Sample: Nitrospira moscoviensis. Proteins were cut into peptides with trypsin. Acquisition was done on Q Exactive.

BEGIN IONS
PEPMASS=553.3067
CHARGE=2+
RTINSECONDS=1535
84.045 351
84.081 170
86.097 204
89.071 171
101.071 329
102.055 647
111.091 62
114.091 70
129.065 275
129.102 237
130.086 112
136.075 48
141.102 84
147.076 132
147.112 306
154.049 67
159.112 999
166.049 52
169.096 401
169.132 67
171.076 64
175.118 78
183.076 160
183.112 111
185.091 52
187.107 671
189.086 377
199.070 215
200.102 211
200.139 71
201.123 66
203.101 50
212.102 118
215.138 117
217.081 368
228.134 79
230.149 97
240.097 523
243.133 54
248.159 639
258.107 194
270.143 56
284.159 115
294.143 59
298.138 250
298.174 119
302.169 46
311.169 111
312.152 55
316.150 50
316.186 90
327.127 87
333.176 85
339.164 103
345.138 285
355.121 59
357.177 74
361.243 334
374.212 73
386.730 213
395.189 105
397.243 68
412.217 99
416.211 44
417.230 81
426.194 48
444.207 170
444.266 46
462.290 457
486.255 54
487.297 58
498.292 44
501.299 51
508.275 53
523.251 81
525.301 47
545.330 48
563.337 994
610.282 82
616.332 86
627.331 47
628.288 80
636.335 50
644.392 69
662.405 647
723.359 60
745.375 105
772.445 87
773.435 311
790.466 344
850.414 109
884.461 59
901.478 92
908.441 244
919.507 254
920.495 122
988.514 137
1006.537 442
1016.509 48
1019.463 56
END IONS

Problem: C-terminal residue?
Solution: Lysine, K.

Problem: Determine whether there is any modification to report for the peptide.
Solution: No, none to report.

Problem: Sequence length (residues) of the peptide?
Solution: 10 residues in total.

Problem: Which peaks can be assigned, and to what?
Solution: 147.112 is y1 +K; 248.159 is y2 +T; 361.243 is y3 +L; 462.290 is y4 +T; 563.337 is y5 +T; 662.405 is y6 +V; 790.466 is y7 +Q; 919.507 is y8 +E; 1006.537 is y9 +S; 187.107 is b2 +VS; 316.150 is b3 +E; 444.207 is b4 +Q; 745.375 is b7 +VTT; 129.102 is y1-H2O; 130.086 is y1-NH3; 230.149 is y2-H2O; 545.330 is y5-H2O; 644.392 is y6-H2O; 773.435 is y7-NH3; 386.730 is y7-H2O++; 169.096 is b2-H2O; 298.138 is b3-H2O; 426.194 is b4-H2O; 159.112 is a2; 416.211 is a4; 183.112 is int. VT-H2O; 185.091 is int. TT-H2O; 189.086 is int. SE-CO; 199.070 is int. SE-H2O; 200.139 is int. QV-CO; 201.123 is int. VT; 203.101 is int. TT; 215.138 is int. TL; 217.081 is int. SE; 228.134 is int. QV; 240.097 is int. EQ-H2O; 258.107 is int. EQ; 284.159 is int. VTT-H2O; 298.174 is int. TTL-H2O; 302.169 is int. VTT; 316.186 is int. TTL; 327.127 is int. SEQ-H2O; 339.164 is int. EQV-H2O; 345.138 is int. SEQ; 357.177 is int. EQV; 417.230 is int. TTLT; 84.045 is imm. E-H2O; 84.081 is imm. K-NH3; 86.097 is imm. L/I; 101.071 is imm. Q; 102.055 is imm. E

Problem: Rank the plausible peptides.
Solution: VSEQVTTLTK
P(correct): 99%

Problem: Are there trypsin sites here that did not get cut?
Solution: No missed sites.

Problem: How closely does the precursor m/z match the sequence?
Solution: Computed m/z 553.3086, giving -3.4 ppm error.

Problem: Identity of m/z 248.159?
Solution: Peak m/z 248.159 -> y2: the last 2 residues (TK), charge 1+.